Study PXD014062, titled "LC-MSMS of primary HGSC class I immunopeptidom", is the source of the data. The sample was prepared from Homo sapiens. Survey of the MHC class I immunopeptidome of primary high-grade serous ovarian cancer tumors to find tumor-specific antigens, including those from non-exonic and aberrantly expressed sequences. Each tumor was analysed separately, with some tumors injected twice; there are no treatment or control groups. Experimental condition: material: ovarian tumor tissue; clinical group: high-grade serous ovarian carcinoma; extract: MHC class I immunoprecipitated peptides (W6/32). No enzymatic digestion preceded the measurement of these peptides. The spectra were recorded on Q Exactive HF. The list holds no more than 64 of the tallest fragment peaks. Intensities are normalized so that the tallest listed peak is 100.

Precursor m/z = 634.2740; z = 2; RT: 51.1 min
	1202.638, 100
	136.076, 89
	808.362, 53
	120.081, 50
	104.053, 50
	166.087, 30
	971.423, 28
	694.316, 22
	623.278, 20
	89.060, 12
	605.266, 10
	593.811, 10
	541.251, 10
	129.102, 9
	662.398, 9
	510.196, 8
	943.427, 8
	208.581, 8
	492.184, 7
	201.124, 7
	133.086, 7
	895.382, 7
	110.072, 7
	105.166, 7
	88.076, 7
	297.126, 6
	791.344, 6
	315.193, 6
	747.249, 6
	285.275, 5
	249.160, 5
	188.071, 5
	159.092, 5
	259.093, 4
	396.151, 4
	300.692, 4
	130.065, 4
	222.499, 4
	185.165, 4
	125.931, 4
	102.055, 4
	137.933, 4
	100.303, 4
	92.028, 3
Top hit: EEHNLANYMF
Assignment confidence: 0.99
Mods: none
Elemental formula: C56H78N14O18S
Share of listed intensity explained: 61%
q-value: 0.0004
From protein: Ryanodine receptor 1 (RYR1, P21817)
Position in protein: 4982-4991
Species: Homo sapiens
Marked peaks:
	1202.638, 100 "unassigned"
	136.076, 89 "immonium Y"
	808.362, 53 "b7"
	120.081, 50 "immonium F"
	104.053, 50 "immonium M"
	166.087, 30 "y1"
	971.423, 28 "b8"
	694.316, 22 "b6"
	623.278, 20 "b5"
	89.060, 12 "unassigned"
	605.266, 10 "b5-H2O"
	593.811, 10 "unassigned"
	541.251, 10 "unassigned"
	129.102, 9 "unassigned"
	662.398, 9 "unassigned"
	510.196, 8 "b4"
	943.427, 8 "a8"
	208.581, 8 "unassigned"
	492.184, 7 "b4-H2O"
	201.124, 7 "unassigned"
	133.086, 7 "unassigned"
	895.382, 7 "unassigned"
	110.072, 7 "immonium H"
	105.166, 7 "unassigned"
	88.076, 7 "unassigned"
	297.126, 6 "y2"
	791.344, 6 "unassigned"
	315.193, 6 "unassigned"
	747.249, 6 "unassigned"
	285.275, 5 "unassigned"
	249.160, 5 "unassigned"
	188.071, 5 "unassigned"
	159.092, 5 "unassigned"
	259.093, 4 "b2"
	396.151, 4 "b3"
	300.692, 4 "unassigned"
	130.065, 4 "unassigned"
	222.499, 4 "unassigned"
	185.165, 4 "unassigned"
	125.931, 4 "unassigned"
	102.055, 4 "a1"
	137.933, 4 "unassigned"
	100.303, 4 "unassigned"
	92.028, 3 "unassigned"